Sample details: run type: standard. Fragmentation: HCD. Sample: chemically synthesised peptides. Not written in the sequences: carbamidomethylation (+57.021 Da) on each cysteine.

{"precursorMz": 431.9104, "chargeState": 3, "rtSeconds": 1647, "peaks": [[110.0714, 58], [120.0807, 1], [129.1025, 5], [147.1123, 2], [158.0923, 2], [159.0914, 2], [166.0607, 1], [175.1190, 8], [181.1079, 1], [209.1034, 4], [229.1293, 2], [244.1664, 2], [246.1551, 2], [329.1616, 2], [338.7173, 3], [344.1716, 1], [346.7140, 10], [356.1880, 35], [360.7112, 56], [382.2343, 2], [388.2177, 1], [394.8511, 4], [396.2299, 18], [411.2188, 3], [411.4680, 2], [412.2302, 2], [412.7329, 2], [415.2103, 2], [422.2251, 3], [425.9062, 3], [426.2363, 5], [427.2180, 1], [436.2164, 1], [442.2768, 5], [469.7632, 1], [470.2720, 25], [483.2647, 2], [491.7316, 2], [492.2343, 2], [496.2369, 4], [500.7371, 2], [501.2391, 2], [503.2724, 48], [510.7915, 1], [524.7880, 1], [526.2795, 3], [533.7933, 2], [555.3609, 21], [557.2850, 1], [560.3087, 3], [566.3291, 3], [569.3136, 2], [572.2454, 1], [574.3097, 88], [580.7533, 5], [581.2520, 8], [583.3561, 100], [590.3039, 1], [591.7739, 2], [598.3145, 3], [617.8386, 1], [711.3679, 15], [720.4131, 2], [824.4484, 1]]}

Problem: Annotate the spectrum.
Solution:
583.3561  b5
574.3097  y5
110.0714  imm(H)
360.7112  b6^2+
503.2724  y4
356.1880  y6^2+
470.2720  b4
555.3609  a5
396.2299  b7^2+
711.3679  y6
175.1190  y1
426.2363  p-NH3^3+
442.2768  a4
209.1034  internal HA
566.3291  b5-NH3
560.3087  b10^2+
425.9062  p-H2O^3+
246.1551  y2
412.7329  y7^2+
415.2103  y3-NH3
159.0914  imm(W)
720.4131  b6
569.3136  y10^2+
158.0923  y1-NH3
229.1293  y2-NH3
329.1616  internal AAW
524.7880  b9^2+
557.2850  y5-NH3
181.1079  internal HA-CO
824.4484  y7

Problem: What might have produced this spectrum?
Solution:
* REALLHAAWAR (0.99)

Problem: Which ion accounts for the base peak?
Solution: The peak at m/z 583.3561 is the ion b5, which here means the first 5 residues (REALL), charge 1+.

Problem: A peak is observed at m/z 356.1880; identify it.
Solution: mz=356.1880; ion=y6^2+; description=the last 6 residues (HAAWAR), charge 2+